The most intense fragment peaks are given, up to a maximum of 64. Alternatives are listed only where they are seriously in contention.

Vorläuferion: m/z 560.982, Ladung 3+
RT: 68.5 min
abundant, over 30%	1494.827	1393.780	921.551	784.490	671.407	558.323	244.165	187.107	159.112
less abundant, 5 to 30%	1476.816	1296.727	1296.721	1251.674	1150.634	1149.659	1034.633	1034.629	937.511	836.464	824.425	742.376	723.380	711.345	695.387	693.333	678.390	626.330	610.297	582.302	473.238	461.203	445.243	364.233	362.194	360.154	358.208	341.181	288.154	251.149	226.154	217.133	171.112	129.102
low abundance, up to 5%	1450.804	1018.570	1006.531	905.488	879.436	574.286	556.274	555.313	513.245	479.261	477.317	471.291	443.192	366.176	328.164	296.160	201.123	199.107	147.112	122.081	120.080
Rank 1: SVTPFDLHLISINPK [very strong, 99%]
Theoretical neutral mass: 1679.9247 Da | Intensity explained: 83% | Source protein: Proline--tRNA ligase (proS, Q99UK9) | Observed mass: 1679.924 Da | Order not shown by the fragments: S1-V2
Fragment assignments: 147.112 y1 +K, 244.165 y2 +P, 358.208 y3 +N, 471.291 y4 +I, 558.323 y5 +S, 671.407 y6 +I, 784.490 y7 +L, 921.551 y8 +H, 1034.633 y9 +L, 1149.659 y10 +D, 1296.727 y11 +F, 1393.780 y12 +P, 1494.827 y13 +T, 187.107 b2 +SV, 288.154 b3 +T, 129.102 y1-H2O, 226.154 y2-H2O, 341.181 y3-NH3, 1476.816 y13-H2O, 742.376 b7-H2O, 879.436 b8-H2O, 159.112 a2, 171.112 internal TP-CO, 199.107 internal TP, 201.123 internal VT, 251.149 internal LH, 360.154 internal PFD, 364.233 internal LHL, 366.176 internal DLH, 445.243 internal VTPF, 461.203 internal TPFD, 473.238 internal PFDL, 477.317 internal LHLI, 479.261 internal DLHL, 513.245 internal FDLH, 610.297 internal PFDLH, 723.380 internal PFDLHL, 120.080 imm. F

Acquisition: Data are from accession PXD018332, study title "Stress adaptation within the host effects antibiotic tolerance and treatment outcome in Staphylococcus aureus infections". Sample source (organism): Staphylococcus aureus. Insoluble protein fraction digested with trypsin by microwave-assisted digestion (60°C, 30 min), dried, dissolved in 0.1% formic acid; nanoAcquity UPLC coupled to Q Exactive, HCD fragmentation. Sample details: extract: insoluble protein fraction, trypsin digest. Cleavage enzyme: trypsin. The instrument used was Q Exactive.